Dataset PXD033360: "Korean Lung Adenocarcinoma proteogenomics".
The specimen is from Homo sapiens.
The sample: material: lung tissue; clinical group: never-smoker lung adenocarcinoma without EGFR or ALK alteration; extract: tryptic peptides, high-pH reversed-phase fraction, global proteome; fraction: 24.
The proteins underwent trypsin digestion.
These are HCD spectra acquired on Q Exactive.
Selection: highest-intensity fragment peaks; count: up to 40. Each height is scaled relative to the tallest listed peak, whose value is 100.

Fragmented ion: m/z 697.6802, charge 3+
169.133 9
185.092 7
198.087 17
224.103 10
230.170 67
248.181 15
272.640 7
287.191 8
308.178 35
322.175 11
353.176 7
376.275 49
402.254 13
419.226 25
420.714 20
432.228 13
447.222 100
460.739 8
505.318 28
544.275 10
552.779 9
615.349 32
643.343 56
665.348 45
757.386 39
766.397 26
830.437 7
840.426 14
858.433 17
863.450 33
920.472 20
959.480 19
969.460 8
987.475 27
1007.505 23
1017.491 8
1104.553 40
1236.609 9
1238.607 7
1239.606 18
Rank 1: (tmt)-GC(cam)PVNTEPSGPTC(cam)EK(tmt)
Certainty: almost certain
PTMs: a TMT 6/10/11-plex tag on the N-terminus, carbamidomethylation on C2, carbamidomethylation on C13 and a TMT 6/10/11-plex tag on K15 | Chemical formula: C81[13C]8H145N21[15N]2O30S2 | Precursor error: +0.5 ppm | Species: Homo sapiens | Observed mass: 2090.019 Da
Assignments:
185.092 PS internal
230.170 tag ion
287.191 b1+
376.275 y1+
419.226 a2+
432.228 y5++
447.222 b2+
460.739 y6++
505.318 y2+
544.275 b3+
552.779 y8++
615.349 a4+
643.343 b4+
665.348 y3+
757.386 b5+
766.397 y4+
830.437 a6+
840.426 b6-H2O+
858.433 b6+
863.450 y5+
920.472 y6+
959.480 a7+
969.460 b7-H2O+
987.475 b7+
1007.505 y7+
1104.553 y8+